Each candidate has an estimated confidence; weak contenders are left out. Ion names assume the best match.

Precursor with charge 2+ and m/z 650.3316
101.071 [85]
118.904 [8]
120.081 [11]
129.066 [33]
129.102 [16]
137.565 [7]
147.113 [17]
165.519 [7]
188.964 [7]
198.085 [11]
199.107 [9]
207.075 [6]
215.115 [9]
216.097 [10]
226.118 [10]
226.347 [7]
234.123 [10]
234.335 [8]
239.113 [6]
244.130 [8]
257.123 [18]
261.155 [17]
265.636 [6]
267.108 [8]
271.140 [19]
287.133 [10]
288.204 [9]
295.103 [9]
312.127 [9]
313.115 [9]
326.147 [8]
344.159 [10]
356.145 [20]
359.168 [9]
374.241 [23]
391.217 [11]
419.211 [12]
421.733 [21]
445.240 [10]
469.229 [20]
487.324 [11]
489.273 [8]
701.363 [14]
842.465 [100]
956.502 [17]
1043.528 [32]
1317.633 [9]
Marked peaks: y1 +K at 147.11, y2 +N at 261.16, y3 +L at 374.24, y4 +L at 487.32, y7 +PEE at 842.47, y7++ at 421.73, y8 +N at 956.50, y9 +S at 1043.53, b2 +GA at 129.07, b3 +Q at 257.12, b4 +S at 344.16, y1-H2O at 129.10, y2-NH3 at 244.13, b3-H2O at 239.11, b4-H2O at 326.15, a2 at 101.07, QS-H2O internal at 198.09, QS internal at 216.10, AQS internal at 287.13, PEE internal at 356.15, PEEL internal at 469.23
Suggested sequence: GAQSNPEELLNK - confident
Bond coverage: 8 of 11
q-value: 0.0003
Residues the ladder does not order: G1-A2, P6-E8

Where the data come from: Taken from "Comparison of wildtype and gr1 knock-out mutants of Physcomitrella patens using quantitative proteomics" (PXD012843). organism=Physcomitrium patens. Conditions of this sample: material: protonema; treatment: high light; time: 1 h; mixed genotypes: wild type background (plastid roGFP2 sensor line) and gr1 knockout. Proteins were proteolysed with trypsin. MS2 spectra: HCD, acquired on Q Exactive.